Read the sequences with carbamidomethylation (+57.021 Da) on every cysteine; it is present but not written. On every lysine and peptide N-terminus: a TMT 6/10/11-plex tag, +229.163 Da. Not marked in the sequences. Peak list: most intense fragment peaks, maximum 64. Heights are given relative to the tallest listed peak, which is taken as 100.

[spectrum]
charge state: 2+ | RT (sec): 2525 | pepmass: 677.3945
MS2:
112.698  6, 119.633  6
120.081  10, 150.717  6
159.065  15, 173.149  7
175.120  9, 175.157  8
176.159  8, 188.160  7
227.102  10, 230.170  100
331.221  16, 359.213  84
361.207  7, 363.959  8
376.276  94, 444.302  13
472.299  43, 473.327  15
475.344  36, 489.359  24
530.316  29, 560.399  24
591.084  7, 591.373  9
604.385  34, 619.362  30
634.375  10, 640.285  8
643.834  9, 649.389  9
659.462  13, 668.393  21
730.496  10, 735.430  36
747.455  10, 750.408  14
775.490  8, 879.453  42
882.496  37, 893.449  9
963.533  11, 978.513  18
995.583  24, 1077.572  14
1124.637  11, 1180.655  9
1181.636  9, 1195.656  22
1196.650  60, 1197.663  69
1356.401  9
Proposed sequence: ELFMEVK
Confidence: 99%
Mods: only the fixed ones
Elemental formula: C57[13C]8H106N10[15N]2O16S
Error: -2.6 ppm
From protein: Nesprin-1 (Syne1, Q6ZWR6)
Residues: 692-698
Neutral mass: 1352.774 Da
Order taken from the database: none
Peak annotations:
m/z 120.081: imm. F
m/z 230.170: intact tag
m/z 331.221: a1
m/z 359.213: b1
m/z 376.276: y1
m/z 444.302: a2
m/z 472.299: b2
m/z 475.344: y2
m/z 591.373: a3
m/z 604.385: y3
m/z 619.362: b3
m/z 668.393: precursor-H2O^2+
m/z 735.430: y4
m/z 750.408: b4
m/z 879.453: b5
m/z 882.496: y5
m/z 978.513: b6
m/z 995.583: y6

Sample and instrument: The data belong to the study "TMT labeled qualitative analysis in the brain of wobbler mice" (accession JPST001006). Organism(s): Mus musculus. Sample details: material: brain; tmt mix: wobbler and wild type; fraction: 12. The digesting enzyme was trypsin. Instrument = Q Exactive.